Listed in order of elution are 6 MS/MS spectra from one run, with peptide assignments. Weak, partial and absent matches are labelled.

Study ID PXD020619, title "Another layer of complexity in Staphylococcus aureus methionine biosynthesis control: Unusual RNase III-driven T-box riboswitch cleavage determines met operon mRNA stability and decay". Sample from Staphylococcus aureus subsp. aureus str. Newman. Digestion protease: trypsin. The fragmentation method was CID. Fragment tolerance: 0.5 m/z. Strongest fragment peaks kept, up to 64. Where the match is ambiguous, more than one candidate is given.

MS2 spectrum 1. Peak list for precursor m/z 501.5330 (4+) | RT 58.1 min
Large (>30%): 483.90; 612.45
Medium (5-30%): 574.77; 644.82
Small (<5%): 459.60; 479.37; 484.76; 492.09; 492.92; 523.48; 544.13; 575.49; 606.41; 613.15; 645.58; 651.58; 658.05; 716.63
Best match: APIGR(+10)PSPMSPWGK(+8)PTLGK(+8) (outside chance, 30%)
Identified fragments: 459.60 is b9++, 574.77 is y16+++, 612.45 is y17+++, 644.82 is b12++ or y18+++

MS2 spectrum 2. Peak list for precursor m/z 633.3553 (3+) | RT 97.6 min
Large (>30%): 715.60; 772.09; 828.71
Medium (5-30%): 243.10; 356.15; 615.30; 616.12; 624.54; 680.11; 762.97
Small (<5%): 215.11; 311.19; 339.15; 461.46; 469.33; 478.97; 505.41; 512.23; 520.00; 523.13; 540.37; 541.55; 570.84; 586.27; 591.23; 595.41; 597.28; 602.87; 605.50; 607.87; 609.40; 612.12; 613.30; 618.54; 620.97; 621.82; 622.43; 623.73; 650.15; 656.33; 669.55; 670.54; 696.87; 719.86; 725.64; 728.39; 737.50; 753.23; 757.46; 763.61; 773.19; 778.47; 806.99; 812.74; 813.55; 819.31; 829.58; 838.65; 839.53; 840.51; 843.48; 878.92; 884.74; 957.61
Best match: (cam)-NAIIATGSRPIEIPNFK (favoured, 65%)
Identified fragments: 243.10 is b2+, 356.15 is b3+, 469.33 is b4+, 505.41 is y4+, 540.37 is b5+, 680.11 is y12++, 715.60 is y13++, 772.09 is y14++, 828.71 is y15++, 843.48 is y7-NH3+, 957.61 is y8+

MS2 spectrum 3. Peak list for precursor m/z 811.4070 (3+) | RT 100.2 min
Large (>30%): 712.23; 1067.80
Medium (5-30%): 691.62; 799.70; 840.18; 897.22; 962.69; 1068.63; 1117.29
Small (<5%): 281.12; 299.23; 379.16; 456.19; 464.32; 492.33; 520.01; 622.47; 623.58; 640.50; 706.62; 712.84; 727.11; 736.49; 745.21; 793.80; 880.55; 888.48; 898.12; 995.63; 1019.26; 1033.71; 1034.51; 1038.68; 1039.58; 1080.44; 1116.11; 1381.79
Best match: QAVPLMNPEAPFVGTGMEHVAAR(+10) (probable, 90%)
Intensity explained: 80%
Identified fragments: 299.23 is b3+, 492.33 is b5-NH3+, 691.62 is y13++, 712.23 is y20+++, 745.21 is y21+++, 840.18 is y16++, 897.22 is y17++, 962.69 is y18++, 1038.68 is y10+, 1039.58 is y10+ isotope, 1067.80 is y20++, 1117.29 is y21++, 1381.79 is y13+

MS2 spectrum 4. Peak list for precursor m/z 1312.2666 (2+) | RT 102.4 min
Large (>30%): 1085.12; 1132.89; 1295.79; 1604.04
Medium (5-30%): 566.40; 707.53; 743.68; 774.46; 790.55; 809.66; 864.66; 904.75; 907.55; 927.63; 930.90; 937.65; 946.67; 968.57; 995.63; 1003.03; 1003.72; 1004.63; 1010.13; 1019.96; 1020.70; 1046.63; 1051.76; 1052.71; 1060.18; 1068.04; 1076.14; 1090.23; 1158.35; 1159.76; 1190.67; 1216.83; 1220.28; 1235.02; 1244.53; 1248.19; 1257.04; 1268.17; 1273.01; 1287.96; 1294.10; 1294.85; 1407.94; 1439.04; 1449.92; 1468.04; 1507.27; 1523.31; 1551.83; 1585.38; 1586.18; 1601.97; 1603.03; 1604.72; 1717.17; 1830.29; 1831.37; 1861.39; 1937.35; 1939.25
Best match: VGNALPLQNIPVGTVVHNIELK(+8)PGK(+8) (probable, 90%)
Intensity explained: 44%
Identified fragments: 907.55 is b9+, 1003.72 is b10-NH3+, 1020.70 is b10+, 1051.76 is y9+, 1052.71 is y9+ isotope, 1085.12 is y20++, 1090.23 is b21++, 1132.89 is y21-H2O++, 1158.35 is b22++, 1216.83 is b12+, 1407.94 is y13+, 1604.04 is y15+, 1717.17 is y16+, 1831.37 is y17+, 1937.35 is b19+

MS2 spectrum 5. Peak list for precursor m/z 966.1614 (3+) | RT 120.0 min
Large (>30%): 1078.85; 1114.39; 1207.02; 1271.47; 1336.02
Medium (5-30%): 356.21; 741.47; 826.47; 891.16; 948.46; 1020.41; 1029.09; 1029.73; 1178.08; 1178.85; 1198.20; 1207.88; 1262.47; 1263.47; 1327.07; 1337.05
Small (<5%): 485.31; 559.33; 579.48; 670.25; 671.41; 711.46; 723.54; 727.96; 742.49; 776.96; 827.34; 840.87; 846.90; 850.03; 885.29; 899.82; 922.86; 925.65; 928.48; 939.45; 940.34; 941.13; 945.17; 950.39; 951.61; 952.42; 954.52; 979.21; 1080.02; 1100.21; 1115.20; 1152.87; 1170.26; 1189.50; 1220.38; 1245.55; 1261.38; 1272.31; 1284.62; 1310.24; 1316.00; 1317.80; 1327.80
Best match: (+26)-SLEEGQAVEFEVVEGDRGPQAANVVKL (probable, 85%)
Intensity explained: 77%
Identified fragments: 356.21 is b3+, 485.31 is b4+, 670.25 is b6+, 671.41 is b6+ isotope, 723.54 is b7-H2O+, 741.47 is b7+, 742.49 is b7+ isotope, 776.96 is y15++, 826.47 is y16++, 891.16 is y17++ or y25+++, 939.45 is y9+, 940.34 is y9+ isotope, 1029.09 is y19++, 1078.85 is y20++, 1114.39 is y21++, 1178.08 is y22++, 1207.02 is y23++, 1245.55 is b11+, 1262.47 is y24-H2O++, 1271.47 is y24++, 1327.07 is y25-H2O++ or y25-NH3++, 1336.02 is y25++

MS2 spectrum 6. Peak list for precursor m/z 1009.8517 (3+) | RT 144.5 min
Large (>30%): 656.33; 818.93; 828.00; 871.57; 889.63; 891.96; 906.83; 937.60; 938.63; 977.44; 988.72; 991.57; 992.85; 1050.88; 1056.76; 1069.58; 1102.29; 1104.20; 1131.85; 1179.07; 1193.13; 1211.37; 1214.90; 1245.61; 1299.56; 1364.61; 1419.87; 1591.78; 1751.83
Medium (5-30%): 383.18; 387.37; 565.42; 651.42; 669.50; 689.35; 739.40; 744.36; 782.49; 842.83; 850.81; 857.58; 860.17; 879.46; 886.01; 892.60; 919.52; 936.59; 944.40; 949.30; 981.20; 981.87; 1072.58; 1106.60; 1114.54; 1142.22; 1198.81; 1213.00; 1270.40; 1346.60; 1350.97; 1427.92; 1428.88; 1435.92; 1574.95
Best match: ITEDVLEQFGIQPNEASQFVNTIADIK(+8) (probable, 90%)
Intensity explained: 26%
Identified fragments: 383.18 is y3+, 651.42 is y6-NH3+, 782.49 is y7+, 828.00 is y15++, 857.58 is b15++, 891.96 is y16++, 936.59 is b17++, 977.44 is y18++, 991.57 is b18-H2O++, 1050.88 is y19++, 1179.07 is y21++, 1245.61 is b11+